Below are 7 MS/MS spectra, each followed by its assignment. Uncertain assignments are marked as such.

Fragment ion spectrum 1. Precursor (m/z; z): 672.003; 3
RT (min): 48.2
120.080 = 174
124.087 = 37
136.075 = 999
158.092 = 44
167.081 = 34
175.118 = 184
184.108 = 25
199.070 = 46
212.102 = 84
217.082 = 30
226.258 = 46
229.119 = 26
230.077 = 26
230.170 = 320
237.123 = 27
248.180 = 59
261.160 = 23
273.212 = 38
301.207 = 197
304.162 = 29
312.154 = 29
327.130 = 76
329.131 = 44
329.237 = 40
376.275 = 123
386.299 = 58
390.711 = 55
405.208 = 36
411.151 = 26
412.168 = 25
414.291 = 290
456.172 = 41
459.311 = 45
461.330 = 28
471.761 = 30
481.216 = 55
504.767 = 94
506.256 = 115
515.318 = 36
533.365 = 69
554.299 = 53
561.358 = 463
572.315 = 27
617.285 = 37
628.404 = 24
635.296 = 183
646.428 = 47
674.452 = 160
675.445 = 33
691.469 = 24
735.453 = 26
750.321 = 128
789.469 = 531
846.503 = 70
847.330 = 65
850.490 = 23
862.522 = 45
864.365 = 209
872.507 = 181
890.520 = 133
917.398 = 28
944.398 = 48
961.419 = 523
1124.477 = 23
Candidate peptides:
  (tmt)-AIFLDTYPNDETTER [99%]
PTMs: a TMT 6/10/11-plex tag on the N-terminus | Source protein: Vesicular integral-membrane protein VIP36 (LMAN2, Q12907)
Fragment matches:
120.080 = 174 <immonium F>
124.087 = 37 <unknown>
136.075 = 999 <immonium Y>
158.092 = 44 <y1-NH3>
167.081 = 34 <unknown>
175.118 = 184 <y1>
184.108 = 25 <internal PN-CO>
199.070 = 46 <internal DT-H2O>
212.102 = 84 <internal PN>
217.082 = 30 <internal DT>
226.258 = 46 <unknown>
229.119 = 26 <internal LD>
230.077 = 26 <internal ND>
230.170 = 320 <intact tag>
237.123 = 27 <unknown>
248.180 = 59 <unknown>
261.160 = 23 <internal IF>
273.212 = 38 <a1>
301.207 = 197 <b1>
304.162 = 29 <y2>
312.154 = 29 <unknown>
327.130 = 76 <internal PND>
329.131 = 44 <unknown>
329.237 = 40 <unknown>
376.275 = 123 <unknown>
386.299 = 58 <a2>
390.711 = 55 <unknown>
405.208 = 36 <y3>
411.151 = 26 <unknown>
412.168 = 25 <unknown>
414.291 = 290 <b2>
456.172 = 41 <internal PNDE>
459.311 = 45 <unknown>
461.330 = 28 <unknown>
471.761 = 30 <unknown>
481.216 = 55 <y8++>
504.767 = 94 <unknown>
506.256 = 115 <y4>
515.318 = 36 <unknown>
533.365 = 69 <a3>
554.299 = 53 <unknown>
561.358 = 463 <b3>
572.315 = 27 <unknown>
617.285 = 37 <y5-H2O>
628.404 = 24 <unknown>
635.296 = 183 <y5>
646.428 = 47 <unknown>
674.452 = 160 <unknown>
675.445 = 33 <unknown>
691.469 = 24 <unknown>
735.453 = 26 <unknown>
750.321 = 128 <y6>
789.469 = 531 <b5>
846.503 = 70 <unknown>
847.330 = 65 <unknown>
850.490 = 23 <unknown>
862.522 = 45 <a6>
864.365 = 209 <y7>
872.507 = 181 <b6-H2O>
890.520 = 133 <b6>
917.398 = 28 <unknown>
944.398 = 48 <y8-NH3>
961.419 = 523 <y8>
1124.477 = 23 <y9>

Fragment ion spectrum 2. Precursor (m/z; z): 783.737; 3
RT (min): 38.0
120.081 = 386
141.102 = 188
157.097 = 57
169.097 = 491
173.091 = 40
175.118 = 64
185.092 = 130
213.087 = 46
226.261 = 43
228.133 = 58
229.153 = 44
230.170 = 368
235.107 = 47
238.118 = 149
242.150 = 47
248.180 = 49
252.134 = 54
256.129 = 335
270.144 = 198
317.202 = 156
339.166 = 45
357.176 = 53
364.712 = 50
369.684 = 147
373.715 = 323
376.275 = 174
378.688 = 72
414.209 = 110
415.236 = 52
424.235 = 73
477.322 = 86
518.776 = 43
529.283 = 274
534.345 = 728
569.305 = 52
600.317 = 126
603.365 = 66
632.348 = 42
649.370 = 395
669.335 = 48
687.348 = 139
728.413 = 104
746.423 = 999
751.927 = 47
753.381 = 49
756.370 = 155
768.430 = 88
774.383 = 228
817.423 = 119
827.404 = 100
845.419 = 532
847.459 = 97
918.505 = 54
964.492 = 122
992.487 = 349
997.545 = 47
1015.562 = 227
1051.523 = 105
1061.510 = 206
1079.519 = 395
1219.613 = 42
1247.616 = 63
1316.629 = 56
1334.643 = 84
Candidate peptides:
  (tmt)-SPDASSAFSPASPATPN(deam)GTK(tmt) [99%]
PTMs: a TMT 6/10/11-plex tag on the N-terminus, deamidation on N17 and a TMT 6/10/11-plex tag on K20 | Source protein: mRNA export factor GLE1 (GLE1, Q53GS7)
Fragment matches:
120.081 = 386 <immonium F>
141.102 = 188 <internal PA-CO>
157.097 = 57 <internal SP-CO>
169.097 = 491 <internal PA>
173.091 = 40 <internal AT>
175.118 = 64 <unknown>
185.092 = 130 <internal SP>
213.087 = 46 <internal PD>
226.261 = 43 <unknown>
228.133 = 58 <unknown>
229.153 = 44 <unknown>
230.170 = 368 <intact tag>
235.107 = 47 <internal FS>
238.118 = 149 <internal SPA-H2O>
242.150 = 47 <unknown>
248.180 = 49 <unknown>
252.134 = 54 <internal PAT-H2O>
256.129 = 335 <internal SPA>
270.144 = 198 <internal PAT>
317.202 = 156 <b1>
339.166 = 45 <unknown>
357.176 = 53 <internal SPAT>
364.712 = 50 <y5-H2O++>
369.684 = 147 <unknown>
373.715 = 323 <y5++>
376.275 = 174 <y1>
378.688 = 72 <unknown>
414.209 = 110 <unknown>
415.236 = 52 <y6-H2O++>
424.235 = 73 <y6++>
477.322 = 86 <y2>
518.776 = 43 <unknown>
529.283 = 274 <b3>
534.345 = 728 <y3>
569.305 = 52 <unknown>
600.317 = 126 <b4>
603.365 = 66 <unknown>
632.348 = 42 <y4-NH3>
649.370 = 395 <y4>
669.335 = 48 <b5-H2O>
687.348 = 139 <b5>
728.413 = 104 <y5-H2O>
746.423 = 999 <y5>
751.927 = 47 <unknown>
753.381 = 49 <unknown>
756.370 = 155 <b6-H2O>
768.430 = 88 <unknown>
774.383 = 228 <b6>
817.423 = 119 <a7>
827.404 = 100 <b7-H2O>
845.419 = 532 <b7>
847.459 = 97 <unknown>
918.505 = 54 <y7>
964.492 = 122 <a8>
992.487 = 349 <b8>
997.545 = 47 <y8-H2O>
1015.562 = 227 <y8>
1051.523 = 105 <a9>
1061.510 = 206 <b9-H2O>
1079.519 = 395 <b9>
1219.613 = 42 <a11>
1247.616 = 63 <b11>
1316.629 = 56 <b12-H2O>
1334.643 = 84 <b12>

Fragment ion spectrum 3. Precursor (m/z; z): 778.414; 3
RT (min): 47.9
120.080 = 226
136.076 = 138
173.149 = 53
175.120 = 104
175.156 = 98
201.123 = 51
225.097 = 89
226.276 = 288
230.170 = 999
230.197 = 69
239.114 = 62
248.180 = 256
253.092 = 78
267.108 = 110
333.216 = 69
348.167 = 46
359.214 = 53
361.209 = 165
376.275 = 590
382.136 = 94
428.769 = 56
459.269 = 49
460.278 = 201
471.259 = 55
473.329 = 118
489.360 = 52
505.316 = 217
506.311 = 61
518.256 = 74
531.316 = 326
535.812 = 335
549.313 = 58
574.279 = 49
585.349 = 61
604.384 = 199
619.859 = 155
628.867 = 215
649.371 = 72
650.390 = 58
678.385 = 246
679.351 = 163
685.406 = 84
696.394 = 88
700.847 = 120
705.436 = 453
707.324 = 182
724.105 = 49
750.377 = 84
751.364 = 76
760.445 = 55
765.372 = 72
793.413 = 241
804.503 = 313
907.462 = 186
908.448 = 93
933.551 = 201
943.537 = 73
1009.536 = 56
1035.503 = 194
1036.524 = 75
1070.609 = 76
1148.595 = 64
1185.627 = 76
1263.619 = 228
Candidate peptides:
  (tmt)-MVAFN(deam)NQIDHEVTVEK(tmt) [95%]
PTMs: a TMT 6/10/11-plex tag on the N-terminus, deamidation on N5 and a TMT 6/10/11-plex tag on K16 | Source protein: Midasin (MDN1, Q9NU22)
Fragment matches:
120.080 = 226 <immonium F>
136.076 = 138 <unknown>
173.149 = 53 <unknown>
175.120 = 104 <unknown>
175.156 = 98 <unknown>
201.123 = 51 <internal VT>
225.097 = 89 <internal DH-CO>
226.276 = 288 <unknown>
230.170 = 999 <intact tag>
230.197 = 69 <unknown>
239.114 = 62 <internal HE-CO>
248.180 = 256 <unknown>
253.092 = 78 <internal DH>
267.108 = 110 <internal HE>
333.216 = 69 <a1>
348.167 = 46 <unknown>
359.214 = 53 <unknown>
361.209 = 165 <b1>
376.275 = 590 <y1>
382.136 = 94 <internal DHE>
428.769 = 56 <unknown>
459.269 = 49 <unknown>
460.278 = 201 <b2>
471.259 = 55 <unknown>
473.329 = 118 <unknown>
489.360 = 52 <unknown>
505.316 = 217 <y2>
506.311 = 61 <unknown>
518.256 = 74 <unknown>
531.316 = 326 <b3>
535.812 = 335 <y7++>
549.313 = 58 <unknown>
574.279 = 49 <unknown>
585.349 = 61 <unknown>
604.384 = 199 <y3>
619.859 = 155 <unknown>
628.867 = 215 <unknown>
649.371 = 72 <unknown>
650.390 = 58 <a4>
678.385 = 246 <b4>
679.351 = 163 <unknown>
685.406 = 84 <unknown>
696.394 = 88 <unknown>
700.847 = 120 <b10++>
705.436 = 453 <y4>
707.324 = 182 <unknown>
724.105 = 49 <unknown>
750.377 = 84 <unknown>
751.364 = 76 <unknown>
760.445 = 55 <unknown>
765.372 = 72 <b11++>
793.413 = 241 <b5>
804.503 = 313 <y5>
907.462 = 186 <b6>
908.448 = 93 <unknown>
933.551 = 201 <y6>
943.537 = 73 <unknown>
1009.536 = 56 <unknown>
1035.503 = 194 <b7>
1036.524 = 75 <unknown>
1070.609 = 76 <y7>
1148.595 = 64 <b8>
1185.627 = 76 <y8>
1263.619 = 228 <b9>

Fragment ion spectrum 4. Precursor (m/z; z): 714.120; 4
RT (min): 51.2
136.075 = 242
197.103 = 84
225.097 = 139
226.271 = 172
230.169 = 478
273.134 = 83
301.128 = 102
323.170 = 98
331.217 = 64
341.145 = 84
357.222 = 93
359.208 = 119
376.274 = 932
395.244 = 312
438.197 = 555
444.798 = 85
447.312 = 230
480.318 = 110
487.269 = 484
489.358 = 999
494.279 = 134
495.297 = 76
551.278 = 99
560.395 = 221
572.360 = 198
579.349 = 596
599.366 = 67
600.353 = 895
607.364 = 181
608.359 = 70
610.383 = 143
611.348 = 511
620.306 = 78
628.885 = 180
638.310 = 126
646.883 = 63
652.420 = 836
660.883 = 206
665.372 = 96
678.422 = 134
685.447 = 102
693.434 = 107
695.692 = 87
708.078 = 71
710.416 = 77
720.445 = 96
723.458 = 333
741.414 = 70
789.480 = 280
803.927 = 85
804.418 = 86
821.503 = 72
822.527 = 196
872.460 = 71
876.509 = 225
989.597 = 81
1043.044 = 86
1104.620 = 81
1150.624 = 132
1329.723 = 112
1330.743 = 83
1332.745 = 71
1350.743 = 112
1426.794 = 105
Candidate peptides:
  (tmt)-TYILTC(cam)EHDVLRD(-h2o)DGIMYAK(tmt) [30%]
  (tmt)-TYILTC(cam)EHDVLRDD(-h2o)GIMYAK(tmt) [30%]
  (tmt)-TYILTC(cam)EHD(-h2o)VLRDDGIMYAK(tmt) [25%]
Same sequence; the site is what is uncertain.
Source protein: Neutral cholesterol ester hydrolase 1 (NCEH1, Q6PIU2)
Fragment matches (first sequence):
136.075 = 242 <immonium Y>
197.103 = 84 <unknown>
225.097 = 139 <unknown>
226.271 = 172 <unknown>
230.169 = 478 <intact tag>
273.134 = 83 <unknown>
301.128 = 102 <unknown>
323.170 = 98 <unknown>
331.217 = 64 <b1>
341.145 = 84 <unknown>
357.222 = 93 <unknown>
359.208 = 119 <unknown>
376.274 = 932 <y1>
395.244 = 312 <unknown>
438.197 = 555 <unknown>
444.798 = 85 <unknown>
447.312 = 230 <y2>
480.318 = 110 <unknown>
487.269 = 484 <unknown>
489.358 = 999 <unknown>
494.279 = 134 <b2>
495.297 = 76 <unknown>
551.278 = 99 <unknown>
560.395 = 221 <unknown>
572.360 = 198 <unknown>
579.349 = 596 <unknown>
599.366 = 67 <unknown>
600.353 = 895 <unknown>
607.364 = 181 <b3>
608.359 = 70 <unknown>
610.383 = 143 <unknown>
611.348 = 511 <unknown>
620.306 = 78 <unknown>
628.885 = 180 <unknown>
638.310 = 126 <unknown>
646.883 = 63 <unknown>
652.420 = 836 <unknown>
660.883 = 206 <unknown>
665.372 = 96 <unknown>
678.422 = 134 <unknown>
685.447 = 102 <unknown>
693.434 = 107 <unknown>
695.692 = 87 <unknown>
708.078 = 71 <unknown>
710.416 = 77 <unknown>
720.445 = 96 <b4>
723.458 = 333 <unknown>
741.414 = 70 <y4>
789.480 = 280 <unknown>
803.927 = 85 <y12++>
804.418 = 86 <unknown>
821.503 = 72 <b5>
822.527 = 196 <unknown>
872.460 = 71 <y13++>
876.509 = 225 <unknown>
989.597 = 81 <unknown>
1043.044 = 86 <unknown>
1104.620 = 81 <unknown>
1150.624 = 132 <unknown>
1329.723 = 112 <unknown>
1330.743 = 83 <unknown>
1332.745 = 71 <unknown>
1350.743 = 112 <unknown>
1426.794 = 105 <unknown>

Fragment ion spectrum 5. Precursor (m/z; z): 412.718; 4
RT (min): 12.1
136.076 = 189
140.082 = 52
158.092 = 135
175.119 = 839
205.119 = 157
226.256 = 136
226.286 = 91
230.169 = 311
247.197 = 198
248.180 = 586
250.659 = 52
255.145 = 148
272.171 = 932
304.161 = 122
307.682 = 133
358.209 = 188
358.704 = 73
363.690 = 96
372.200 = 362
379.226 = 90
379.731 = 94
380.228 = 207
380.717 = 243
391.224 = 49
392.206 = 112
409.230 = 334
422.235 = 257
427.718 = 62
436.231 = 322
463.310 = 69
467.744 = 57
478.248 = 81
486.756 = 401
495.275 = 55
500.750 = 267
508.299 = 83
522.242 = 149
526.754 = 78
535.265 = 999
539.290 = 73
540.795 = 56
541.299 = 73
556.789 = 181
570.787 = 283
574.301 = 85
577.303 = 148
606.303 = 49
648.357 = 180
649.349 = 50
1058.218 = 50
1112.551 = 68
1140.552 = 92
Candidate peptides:
  (tmt)-NRNEQES(-h2o)AVHPR [90%]
PTMs: a TMT 6/10/11-plex tag on the N-terminus and dehydration on S7 | Source protein: Drebrin-like protein (DBNL, Q9UJU6)
Fragment matches:
136.076 = 189 <unknown>
140.082 = 52 <unknown>
158.092 = 135 <y1-NH3>
175.119 = 839 <y1>
205.119 = 157 <y3++>
226.256 = 136 <unknown>
226.286 = 91 <unknown>
230.169 = 311 <intact tag>
247.197 = 198 <unknown>
248.180 = 586 <unknown>
250.659 = 52 <b2++>
255.145 = 148 <y2-NH3>
272.171 = 932 <y2>
304.161 = 122 <unknown>
307.682 = 133 <b3++>
358.209 = 188 <unknown>
358.704 = 73 <unknown>
363.690 = 96 <b4-NH3++>
372.200 = 362 <b4++>
379.226 = 90 <unknown>
379.731 = 94 <unknown>
380.228 = 207 <unknown>
380.717 = 243 <unknown>
391.224 = 49 <unknown>
392.206 = 112 <y3-NH3>
409.230 = 334 <y3>
422.235 = 257 <unknown>
427.718 = 62 <b5-NH3++>
436.231 = 322 <b5++>
463.310 = 69 <unknown>
467.744 = 57 <unknown>
478.248 = 81 <unknown>
486.756 = 401 <unknown>
495.275 = 55 <unknown>
500.750 = 267 <b6++>
508.299 = 83 <y4>
522.242 = 149 <unknown>
526.754 = 78 <b7-NH3++>
535.265 = 999 <b7++>
539.290 = 73 <unknown>
540.795 = 56 <unknown>
541.299 = 73 <unknown>
556.789 = 181 <unknown>
570.787 = 283 <b8++>
574.301 = 85 <unknown>
577.303 = 148 <unknown>
606.303 = 49 <unknown>
648.357 = 180 <y6>
649.349 = 50 <unknown>
1058.218 = 50 <unknown>
1112.551 = 68 <unknown>
1140.552 = 92 <b8>

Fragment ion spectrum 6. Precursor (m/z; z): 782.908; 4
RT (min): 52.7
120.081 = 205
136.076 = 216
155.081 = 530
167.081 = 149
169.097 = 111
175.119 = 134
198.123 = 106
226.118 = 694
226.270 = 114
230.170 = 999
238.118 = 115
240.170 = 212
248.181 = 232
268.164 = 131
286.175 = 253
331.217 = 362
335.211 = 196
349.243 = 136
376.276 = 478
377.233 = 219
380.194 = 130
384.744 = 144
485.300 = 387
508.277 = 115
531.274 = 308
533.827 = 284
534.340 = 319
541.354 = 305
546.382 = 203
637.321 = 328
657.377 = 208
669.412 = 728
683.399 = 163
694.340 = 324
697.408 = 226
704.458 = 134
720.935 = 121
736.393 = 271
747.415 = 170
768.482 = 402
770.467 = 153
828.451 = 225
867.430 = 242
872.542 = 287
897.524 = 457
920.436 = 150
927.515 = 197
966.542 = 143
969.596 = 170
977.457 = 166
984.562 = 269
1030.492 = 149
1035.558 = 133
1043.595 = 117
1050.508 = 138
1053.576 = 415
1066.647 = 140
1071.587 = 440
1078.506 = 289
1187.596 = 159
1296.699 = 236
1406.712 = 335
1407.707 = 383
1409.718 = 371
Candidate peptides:
  (tmt)-WDYPEGTPN(deam)GGSTTLPSAPPPASAGLK(tmt) via the M+1 peak [50%]
  (tmt)-WDYPEGTPNGGSTTLPSAPPPASAGLK(tmt) via the M+2 peak [35%]
The 1 Da shift has two readings: isotope or deamidation.
Source protein: Negative regulator of P-body association (NBDY, A0A0U1RRE5)
Fragment matches (first sequence):
120.081 = 205 <unknown>
136.076 = 216 <immonium Y>
155.081 = 530 <unknown>
167.081 = 149 <unknown>
169.097 = 111 <unknown>
175.119 = 134 <unknown>
198.123 = 106 <unknown>
226.118 = 694 <unknown>
226.270 = 114 <unknown>
230.170 = 999 <intact tag>
238.118 = 115 <unknown>
240.170 = 212 <unknown>
248.181 = 232 <unknown>
268.164 = 131 <unknown>
286.175 = 253 <unknown>
331.217 = 362 <unknown>
335.211 = 196 <unknown>
349.243 = 136 <unknown>
376.276 = 478 <y1>
377.233 = 219 <unknown>
380.194 = 130 <unknown>
384.744 = 144 <unknown>
485.300 = 387 <y8++>
508.277 = 115 <unknown>
531.274 = 308 <b2>
533.827 = 284 <y9++>
534.340 = 319 <unknown>
541.354 = 305 <unknown>
546.382 = 203 <y3>
637.321 = 328 <unknown>
657.377 = 208 <unknown>
669.412 = 728 <unknown>
683.399 = 163 <unknown>
694.340 = 324 <b3>
697.408 = 226 <unknown>
704.458 = 134 <unknown>
720.935 = 121 <unknown>
736.393 = 271 <unknown>
747.415 = 170 <unknown>
768.482 = 402 <unknown>
770.467 = 153 <unknown>
828.451 = 225 <unknown>
867.430 = 242 <unknown>
872.542 = 287 <y7>
897.524 = 457 <unknown>
920.436 = 150 <b5>
927.515 = 197 <unknown>
966.542 = 143 <unknown>
969.596 = 170 <y8>
977.457 = 166 <b6>
984.562 = 269 <unknown>
1030.492 = 149 <unknown>
1035.558 = 133 <unknown>
1043.595 = 117 <unknown>
1050.508 = 138 <a7>
1053.576 = 415 <unknown>
1066.647 = 140 <y9>
1071.587 = 440 <unknown>
1078.506 = 289 <b7>
1187.596 = 159 <unknown>
1296.699 = 236 <unknown>
1406.712 = 335 <unknown>
1407.707 = 383 <unknown>
1409.718 = 371 <unknown>

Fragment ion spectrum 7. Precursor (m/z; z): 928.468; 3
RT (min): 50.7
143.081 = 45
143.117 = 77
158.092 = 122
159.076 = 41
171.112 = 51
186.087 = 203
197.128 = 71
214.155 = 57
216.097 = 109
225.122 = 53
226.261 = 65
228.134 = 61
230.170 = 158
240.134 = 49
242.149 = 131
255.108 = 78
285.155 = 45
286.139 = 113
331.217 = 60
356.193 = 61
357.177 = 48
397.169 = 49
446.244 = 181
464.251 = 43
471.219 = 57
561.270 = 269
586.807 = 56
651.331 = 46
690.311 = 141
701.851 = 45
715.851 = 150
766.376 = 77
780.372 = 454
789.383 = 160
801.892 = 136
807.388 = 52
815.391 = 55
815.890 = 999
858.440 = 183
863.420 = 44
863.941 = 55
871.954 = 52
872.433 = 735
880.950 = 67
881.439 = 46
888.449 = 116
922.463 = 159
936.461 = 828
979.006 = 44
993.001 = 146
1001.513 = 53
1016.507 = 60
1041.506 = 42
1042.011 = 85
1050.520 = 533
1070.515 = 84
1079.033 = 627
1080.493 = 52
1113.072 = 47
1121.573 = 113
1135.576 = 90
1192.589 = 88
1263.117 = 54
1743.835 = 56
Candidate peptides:
  (tmt)-VSALTN(deam)HDREPDNGK(tmt)EEQER [60%]
Fragment matches:
143.081 = 45 <unknown>
143.117 = 77 <unknown>
158.092 = 122 <y1-NH3>
159.076 = 41 <unknown>
171.112 = 51 <unknown>
186.087 = 203 <unknown>
197.128 = 71 <unknown>
214.155 = 57 <unknown>
216.097 = 109 <unknown>
225.122 = 53 <unknown>
226.261 = 65 <unknown>
228.134 = 61 <unknown>
230.170 = 158 <intact tag>
240.134 = 49 <unknown>
242.149 = 131 <unknown>
255.108 = 78 <unknown>
285.155 = 45 <unknown>
286.139 = 113 <unknown>
331.217 = 60 <unknown>
356.193 = 61 <unknown>
357.177 = 48 <unknown>
397.169 = 49 <unknown>
446.244 = 181 <unknown>
464.251 = 43 <unknown>
471.219 = 57 <unknown>
561.270 = 269 <y4>
586.807 = 56 <unknown>
651.331 = 46 <unknown>
690.311 = 141 <y5>
701.851 = 45 <unknown>
715.851 = 150 <y10++>
766.376 = 77 <y17+++>
780.372 = 454 <y11++>
789.383 = 160 <unknown>
801.892 = 136 <unknown>
807.388 = 52 <unknown>
815.391 = 55 <unknown>
815.890 = 999 <unknown>
858.440 = 183 <y12++>
863.420 = 44 <unknown>
863.941 = 55 <unknown>
871.954 = 52 <unknown>
872.433 = 735 <unknown>
880.950 = 67 <unknown>
881.439 = 46 <unknown>
888.449 = 116 <unknown>
922.463 = 159 <precursor-H2O+++>
936.461 = 828 <unknown>
979.006 = 44 <unknown>
993.001 = 146 <unknown>
1001.513 = 53 <unknown>
1016.507 = 60 <unknown>
1041.506 = 42 <unknown>
1042.011 = 85 <y15++>
1050.520 = 533 <unknown>
1070.515 = 84 <unknown>
1079.033 = 627 <unknown>
1080.493 = 52 <unknown>
1113.072 = 47 <unknown>
1121.573 = 113 <unknown>
1135.576 = 90 <unknown>
1192.589 = 88 <unknown>
1263.117 = 54 <unknown>
1743.835 = 56 <unknown>

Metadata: Sample source (organism): Homo sapiens. Protein digestion was performed with trypsin. These are HCD spectra acquired on Orbitrap Fusion.